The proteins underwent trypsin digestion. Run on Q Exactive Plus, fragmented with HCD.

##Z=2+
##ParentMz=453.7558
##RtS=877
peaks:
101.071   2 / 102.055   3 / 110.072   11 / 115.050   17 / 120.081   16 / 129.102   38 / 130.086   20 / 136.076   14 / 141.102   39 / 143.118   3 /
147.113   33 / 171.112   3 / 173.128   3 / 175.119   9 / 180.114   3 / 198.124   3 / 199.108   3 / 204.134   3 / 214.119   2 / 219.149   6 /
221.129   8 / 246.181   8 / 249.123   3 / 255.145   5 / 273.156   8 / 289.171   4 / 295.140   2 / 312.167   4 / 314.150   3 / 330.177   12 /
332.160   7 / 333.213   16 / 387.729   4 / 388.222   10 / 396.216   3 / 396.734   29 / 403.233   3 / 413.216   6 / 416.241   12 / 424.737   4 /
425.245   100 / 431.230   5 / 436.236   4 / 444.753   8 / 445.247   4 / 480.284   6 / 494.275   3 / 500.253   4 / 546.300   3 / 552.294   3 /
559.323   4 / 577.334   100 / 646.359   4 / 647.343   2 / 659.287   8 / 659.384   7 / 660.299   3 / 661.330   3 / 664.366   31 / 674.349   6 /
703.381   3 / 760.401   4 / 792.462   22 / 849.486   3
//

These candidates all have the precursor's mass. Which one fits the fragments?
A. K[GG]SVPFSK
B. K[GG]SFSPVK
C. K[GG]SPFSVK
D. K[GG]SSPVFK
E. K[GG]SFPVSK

C; K[GG]SPFSVK.

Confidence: 0.99
Fragment annotation: 147.113: y1 +K; 246.181: y2 +V; 333.213: y3 +S; 480.284: y4 +F; 577.334: y5 +P; 289.171: y5^2+; 664.366: y6 +S; 330.177: b2 +K[GG]S; 661.330: b5 +PFS; 760.401: b6 +V; 129.102: y1-H2O; 130.086: y1-NH3; 559.323: y5-H2O; 646.359: y6-H2O; 647.343: y6-NH3; 312.167: b2-H2O; 444.753: parent-H2O^2+; 445.247: parent-NH3^2+; 314.150: internal SPF-H2O; 332.160: internal SPF; 431.230: internal PFSV; 120.081: immonium F